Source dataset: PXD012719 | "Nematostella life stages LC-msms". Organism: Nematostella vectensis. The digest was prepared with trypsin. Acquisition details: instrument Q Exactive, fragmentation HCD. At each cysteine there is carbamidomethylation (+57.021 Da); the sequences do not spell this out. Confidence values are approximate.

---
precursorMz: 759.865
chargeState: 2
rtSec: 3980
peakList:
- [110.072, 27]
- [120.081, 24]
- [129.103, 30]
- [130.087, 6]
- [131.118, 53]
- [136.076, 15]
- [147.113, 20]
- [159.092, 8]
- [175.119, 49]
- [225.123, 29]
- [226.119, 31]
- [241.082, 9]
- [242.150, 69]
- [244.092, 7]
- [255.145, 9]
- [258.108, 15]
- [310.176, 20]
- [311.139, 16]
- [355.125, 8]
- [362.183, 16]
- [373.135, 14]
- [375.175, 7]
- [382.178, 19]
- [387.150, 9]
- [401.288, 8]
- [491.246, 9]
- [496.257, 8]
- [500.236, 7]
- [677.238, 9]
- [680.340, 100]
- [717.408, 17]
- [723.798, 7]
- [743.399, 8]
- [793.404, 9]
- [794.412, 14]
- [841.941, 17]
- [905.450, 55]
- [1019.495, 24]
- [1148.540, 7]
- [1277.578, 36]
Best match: LQEENPQPSWYK - very strong, 99%
Chemical formula: C69H99N17O22
Explained intensity: 61%
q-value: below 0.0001
Source protein: Probable ethanolamine kinase (etnk, A7SK27)
Location: 140-151
Organism: Nematostella vectensis
Order not fixed by the main ion series: L1-Q2, P6-Q7, P8-S9
Marked peaks:
| m/z | ion |
|---|---|
| 147.113 | y1 +K |
| 310.176 | y2 +Y |
| 496.257 | y3 +W |
| 680.340 | y5 +PS |
| 905.450 | y7 +PQ |
| 1019.495 | y8 +N |
| 1148.540 | y9 +E |
| 1277.578 | y10 +E |
| 242.150 | b2 +LQ |
| 500.236 | b4 +EE |
| 129.103 | y1-18 |
| 130.087 | y1-17 |
| 225.123 | b2-17 |
| 226.119 | internal PQ |
| 244.092 | internal EN |
| 258.108 | internal QE |
| 355.125 | internal EEN-18 |
| 373.135 | internal EEN |
| 387.150 | internal QEE |
| 136.076 | imm(Y) |
| 159.092 | imm(W) |